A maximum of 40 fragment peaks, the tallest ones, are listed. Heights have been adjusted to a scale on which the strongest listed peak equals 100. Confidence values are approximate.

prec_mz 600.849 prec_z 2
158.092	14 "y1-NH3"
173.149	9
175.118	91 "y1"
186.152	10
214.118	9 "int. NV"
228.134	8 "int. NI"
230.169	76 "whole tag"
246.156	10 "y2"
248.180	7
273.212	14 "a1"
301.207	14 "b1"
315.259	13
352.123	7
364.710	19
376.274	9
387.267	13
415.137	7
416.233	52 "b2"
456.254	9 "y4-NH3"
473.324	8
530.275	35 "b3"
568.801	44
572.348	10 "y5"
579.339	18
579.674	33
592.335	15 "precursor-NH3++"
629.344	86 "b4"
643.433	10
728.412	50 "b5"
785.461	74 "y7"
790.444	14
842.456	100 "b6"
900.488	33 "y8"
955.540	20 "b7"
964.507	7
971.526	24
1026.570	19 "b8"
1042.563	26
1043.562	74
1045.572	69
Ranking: {"[TMT6plex]-ADNVVNIAR": "very high"}
Modifications: a TMT 6/10/11-plex tag on the N-terminus
Formula: C48[13C]4H90N15[15N]O16
Calculated mass: 1199.6825 Da
Intensity explained: 64%
Bond coverage: 8 of 8
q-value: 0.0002
Protein match: Nucleoporin 205 (NUP205, A0A8C0MRB3)
Protein positions: 893-901
Taxon: Canis lupus
Measured neutral mass: 1199.683 Da
Stretches of unproven order: none

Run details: The sample is from Canis lupus familiaris. Conditions of this sample: strain: MDCK-II. Enzymatic digestion was performed using trypsin. MS used: Orbitrap Fusion Lumos.